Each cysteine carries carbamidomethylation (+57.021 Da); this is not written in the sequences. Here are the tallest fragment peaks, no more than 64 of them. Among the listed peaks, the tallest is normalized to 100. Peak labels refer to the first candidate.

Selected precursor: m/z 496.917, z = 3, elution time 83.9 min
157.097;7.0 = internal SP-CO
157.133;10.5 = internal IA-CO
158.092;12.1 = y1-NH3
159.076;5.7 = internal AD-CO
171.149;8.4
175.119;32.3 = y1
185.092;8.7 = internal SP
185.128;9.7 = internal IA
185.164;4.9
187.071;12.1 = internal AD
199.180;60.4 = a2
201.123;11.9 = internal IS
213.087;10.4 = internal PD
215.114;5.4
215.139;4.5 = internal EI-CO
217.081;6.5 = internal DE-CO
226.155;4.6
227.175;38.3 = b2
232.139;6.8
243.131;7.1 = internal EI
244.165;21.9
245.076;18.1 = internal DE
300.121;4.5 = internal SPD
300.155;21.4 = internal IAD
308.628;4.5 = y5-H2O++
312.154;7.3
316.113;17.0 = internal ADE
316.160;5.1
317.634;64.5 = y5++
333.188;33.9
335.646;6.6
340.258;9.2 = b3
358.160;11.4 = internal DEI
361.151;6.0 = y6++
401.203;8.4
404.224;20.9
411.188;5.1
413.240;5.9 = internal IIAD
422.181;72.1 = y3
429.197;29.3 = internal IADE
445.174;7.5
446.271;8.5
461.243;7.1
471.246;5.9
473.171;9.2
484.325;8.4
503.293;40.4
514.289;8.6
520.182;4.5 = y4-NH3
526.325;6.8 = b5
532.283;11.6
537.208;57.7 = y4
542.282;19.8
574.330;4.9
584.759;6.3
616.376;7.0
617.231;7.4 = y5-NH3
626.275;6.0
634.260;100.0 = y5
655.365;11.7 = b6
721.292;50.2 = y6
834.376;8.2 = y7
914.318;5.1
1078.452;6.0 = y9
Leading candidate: LIIADEISPDSCR
Confidence in the match: 0.99
Molecular formula: C62H105N17O23S
Monoisotopic mass: 1487.7290 Da
Bonds covered: 10 of 12
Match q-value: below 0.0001
Protein: Phosphoribosylaminoimidazole-succinocarboxamide synthase (purC, Q5LS81)
Location: 191-203
Species: Ruegeria pomeroyi

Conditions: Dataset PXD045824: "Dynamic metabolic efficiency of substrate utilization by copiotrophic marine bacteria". The study covers Alteromonas macleodii and Ruegeria pomeroyi DSS-3. Experimental condition: strain: DSS-3; material: cells; medium: acetate. The proteins were cleaved with trypsin. MS used: Orbitrap Fusion.